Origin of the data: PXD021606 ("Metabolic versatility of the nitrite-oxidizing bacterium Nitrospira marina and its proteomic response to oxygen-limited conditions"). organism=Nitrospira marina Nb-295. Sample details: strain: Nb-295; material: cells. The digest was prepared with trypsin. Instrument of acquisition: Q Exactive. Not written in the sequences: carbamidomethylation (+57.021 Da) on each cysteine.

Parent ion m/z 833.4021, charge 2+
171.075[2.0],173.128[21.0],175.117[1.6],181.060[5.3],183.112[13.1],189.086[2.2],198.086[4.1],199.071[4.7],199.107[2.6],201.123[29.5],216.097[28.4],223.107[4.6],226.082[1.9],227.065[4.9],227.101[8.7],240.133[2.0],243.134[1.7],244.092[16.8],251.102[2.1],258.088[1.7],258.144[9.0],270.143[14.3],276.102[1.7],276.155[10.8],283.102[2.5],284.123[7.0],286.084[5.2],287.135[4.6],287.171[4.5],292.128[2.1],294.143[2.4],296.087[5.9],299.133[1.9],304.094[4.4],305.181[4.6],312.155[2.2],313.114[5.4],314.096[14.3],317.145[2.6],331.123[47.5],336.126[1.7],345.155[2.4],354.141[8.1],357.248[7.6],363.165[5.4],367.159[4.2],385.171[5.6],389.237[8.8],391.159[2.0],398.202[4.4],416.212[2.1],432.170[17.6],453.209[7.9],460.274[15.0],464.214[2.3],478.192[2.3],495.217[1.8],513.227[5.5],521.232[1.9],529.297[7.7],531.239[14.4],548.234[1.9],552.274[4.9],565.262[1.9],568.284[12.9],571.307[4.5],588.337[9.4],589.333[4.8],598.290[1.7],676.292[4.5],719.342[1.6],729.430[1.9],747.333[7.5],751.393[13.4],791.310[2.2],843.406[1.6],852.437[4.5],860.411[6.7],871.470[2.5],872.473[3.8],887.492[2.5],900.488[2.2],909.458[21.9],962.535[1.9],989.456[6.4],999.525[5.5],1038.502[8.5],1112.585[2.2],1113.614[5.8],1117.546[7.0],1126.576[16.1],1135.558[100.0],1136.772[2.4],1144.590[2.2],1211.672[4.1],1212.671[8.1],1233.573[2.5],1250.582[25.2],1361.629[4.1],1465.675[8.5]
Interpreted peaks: internal TS-H2O (171.075) | a2 (173.128) | b2-H2O (183.112) | internal TS (189.086) | internal SQ-H2O (198.086) | internal PE-CO (199.107) | b2 (201.123) | internal SQ (216.097) | internal PE (227.101) | internal LE (243.134) | internal QD (244.092) | y2-H2O (258.144) | b3-H2O (270.143) | y2 (276.155) | internal PEG (284.123) | internal YQ (292.128) | internal TSQ-H2O (299.133) | internal SQD-H2O (313.114) | internal TSQ (317.145) | internal SQD (331.123) | internal YQA (363.165) | internal PEGT (385.171) | y3 (389.237) | b4-H2O (398.202) | b4 (416.212) | internal TSQD (432.170) | y4 (460.274) | internal TYQA (464.214) | b5-H2O (513.227) | b5 (531.239) | internal PEGTY (548.234) | y10(2+) (568.284) | y5-NH3 (571.307) | y5 (588.337) | internal PEGTYQ (676.292) | y6 (751.393) | y7 (852.437) | y8 (909.458) | y9 (1038.502) | y10-H2O (1117.546) | y10 (1135.558) | y11-NH3 (1233.573) | y11 (1250.582) | y12-NH3 (1361.629) | y13 (1465.675)
Peptide candidates: {"VTSQDPEGTYQALEK": "99%"}
Molecular formula: C71H112N18O28 | Precursor error: +0.2 ppm | Share of listed intensity explained: 70% | Cleavages seen: 11 of 14 | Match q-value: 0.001